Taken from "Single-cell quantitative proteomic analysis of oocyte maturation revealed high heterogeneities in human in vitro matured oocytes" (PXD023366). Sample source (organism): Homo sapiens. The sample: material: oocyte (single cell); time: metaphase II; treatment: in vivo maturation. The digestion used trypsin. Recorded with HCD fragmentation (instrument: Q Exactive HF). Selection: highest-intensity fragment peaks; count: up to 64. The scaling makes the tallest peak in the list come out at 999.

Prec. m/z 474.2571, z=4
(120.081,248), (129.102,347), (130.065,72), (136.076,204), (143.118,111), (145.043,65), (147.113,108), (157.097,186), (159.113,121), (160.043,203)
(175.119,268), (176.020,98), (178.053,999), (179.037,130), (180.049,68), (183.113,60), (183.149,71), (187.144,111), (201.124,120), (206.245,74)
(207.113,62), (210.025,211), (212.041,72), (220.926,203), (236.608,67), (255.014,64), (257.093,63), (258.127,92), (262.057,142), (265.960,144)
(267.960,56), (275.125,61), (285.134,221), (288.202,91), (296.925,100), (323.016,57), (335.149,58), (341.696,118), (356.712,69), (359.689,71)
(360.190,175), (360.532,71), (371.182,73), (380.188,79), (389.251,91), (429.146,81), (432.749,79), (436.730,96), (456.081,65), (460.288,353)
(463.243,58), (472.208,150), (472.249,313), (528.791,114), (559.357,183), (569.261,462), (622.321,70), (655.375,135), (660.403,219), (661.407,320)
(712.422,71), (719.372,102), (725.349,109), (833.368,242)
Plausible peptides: {"HHFLHSLALLGVPHC[+57.0215]R": 0.99}
PTMs: carbamidomethylation on C15
Calculated monoisotopic mass: 1892.9944 Da
Share of listed intensity explained: 25%
Bond coverage: 10 of 15
Order not fixed by the main ion series: F3-S6, G11-V12
Explained peaks:
569.261: y_4
472.249: b_8(2+)
175.119: y_1
120.081: imm(F)
285.134: y_4(2+)
472.208: y_3
528.791: b_9(2+)
725.349: y_6
436.730: b_7(2+)
380.188: b_6(2+)
371.182: b_6-H2O(2+)
236.608: y_3(2+)
275.125: b_2
335.149: y_2
463.243: b_8-H2O(2+)